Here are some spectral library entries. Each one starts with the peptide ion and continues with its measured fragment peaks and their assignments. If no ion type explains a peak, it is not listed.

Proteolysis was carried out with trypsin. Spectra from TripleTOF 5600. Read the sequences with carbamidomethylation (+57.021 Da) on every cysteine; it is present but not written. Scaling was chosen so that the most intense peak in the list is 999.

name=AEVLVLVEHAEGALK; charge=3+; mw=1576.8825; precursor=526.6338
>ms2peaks
    102.054	122 <imm(E)>
    173.090	815 <a2>
    201.085	632 <b2>
    209.105	160 <internal-HA>
    213.158	468 <internal-VL>
    258.107	120 <internal-AEG>
    300.153	527 <b3>
    312.228	160 <internal-VLV>
    338.145	202 <internal-EHA>
    363.202	202 <y7++>
    388.257	140 <y4>
    413.246	222 <b4>
    425.309	111 <internal-VLVL>
    517.302	162 <y5>
    588.328	264 <y6>
    725.403	286 <y7>
    744.918	60 <y14-H2O++>
    753.931	60 <y14++>
    836.417	191 <y8-H2O>
    854.441	563 <y8>
    953.508	545 <y9>
    1066.587	647 <y10>
    1165.654	731 <y11>
    1278.731	913 <y12>
    1377.793	999 <y13>
$$$$
Reliability: very strong

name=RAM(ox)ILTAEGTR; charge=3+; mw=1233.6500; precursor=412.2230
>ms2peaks
    158.092	542 <y1-NH3>
    175.122	715 <y1>
    228.149	222 <b2>
    276.164	315 <y2>
    309.154	689 <y6-NH3++>
    333.190	626 <y3>
    351.701	227 <b6++>
    375.180	488 <b3>
    406.215	202 <precursor-H2O+++>
    445.211	238 <y4-NH3>
    460.271	950 <a4>
    462.232	356 <y4>
    488.266	999 <b4>
    533.273	473 <y5>
    634.327	719 <y6>
    702.402	133 <b6>
    747.413	145 <y7>
    773.437	133 <b7>
$$$$
Reliability: very strong

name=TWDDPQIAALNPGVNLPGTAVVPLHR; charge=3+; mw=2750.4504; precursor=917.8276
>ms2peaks
    288.138	228 <b2>
    339.204	98 <internal-PQI>
    403.163	95 <b3>
    518.192	179 <b4>
    522.310	301 <y4>
    580.349	71 <y11++>
    594.361	50 <internal-PQIAAL>
    615.246	51 <b5>
    621.383	165 <y5>
    637.382	59 <y12++>
    720.453	107 <y6>
    743.310	107 <b6>
    791.497	71 <y7>
    856.373	180 <b7>
    877.519	132 <y17++>
    912.144	86 <precursor-NH3+++>
    913.027	262 <y18++>
    927.419	202 <b8>
    948.536	249 <y19++>
    998.455	189 <b9>
    1005.099	107 <y20++>
    1046.601	999 <y10>
    1111.534	145 <b10>
    1117.662	181 <y22++>
    1159.703	83 <y11>
    1175.151	71 <y23++>
    1207.568	107 <b11-H2O>
    1225.566	106 <b11>
    1232.686	216 <y24++>
    1372.796	47 <y13>
    1478.746	95 <b14>
    1526.882	133 <y15>
    1640.930	262 <y16>
    1705.858	167 <b16>
$$$$
Reliability: very strong

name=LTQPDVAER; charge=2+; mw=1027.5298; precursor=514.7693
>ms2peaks
    101.070	135 <imm(Q)>
    158.092	58 <y1-NH3>
    175.117	155 <y1>
    187.147	58 <a2>
    197.126	58 <b2-H2O>
    213.086	78 <internal-PD>
    215.138	59 <b2>
    287.138	41 <y2-NH3>
    304.160	77 <y2>
    312.156	48 <internal-PDV>
    325.187	185 <b3-H2O>
    343.196	67 <b3>
    343.683	58 <y6++>
    358.174	48 <y3-NH3>
    375.198	125 <y3>
    407.703	48 <y7++>
    474.263	333 <y4>
    505.770	67 <precursor-H2O++>
    686.347	999 <y6>
    796.397	202 <y7-H2O>
    797.369	68 <y7-NH3>
    814.407	246 <y7>
$$$$
Reliability: very strong

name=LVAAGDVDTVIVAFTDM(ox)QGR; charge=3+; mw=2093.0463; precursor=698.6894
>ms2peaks
    120.080	179 <imm(F)>
    185.165	471 <a2>
    213.159	842 <b2>
    232.140	156 <y2>
    284.196	361 <b3>
    355.237	200 <b4>
    360.199	201 <y3>
    443.236	192 <y4-CH4SO>
    507.227	188 <y4>
    558.262	257 <y5-CH4SO>
    622.255	213 <y5>
    626.352	176 <b7>
    659.311	384 <y6-CH4SO>
    723.311	818 <y6>
    806.380	516 <y7-CH4SO>
    824.425	258 <b9-H2O>
    842.409	582 <b9>
    852.370	198 <y7-H2O>
    870.378	177 <y7>
    870.412	281 <y16++>
    877.416	358 <y8-CH4SO>
    923.485	248 <b10-H2O>
    941.413	998 <y8>
    941.453	999 <y18++>
    941.497	446 <b10>
    1040.479	574 <y9>
    1054.593	380 <b11>
    1153.563	335 <y10>
    1224.697	183 <b13>
    1371.725	209 <b14>
    1472.823	199 <b15>
    1863.902	292 <y18-H2O>
$$$$
Reliability: very strong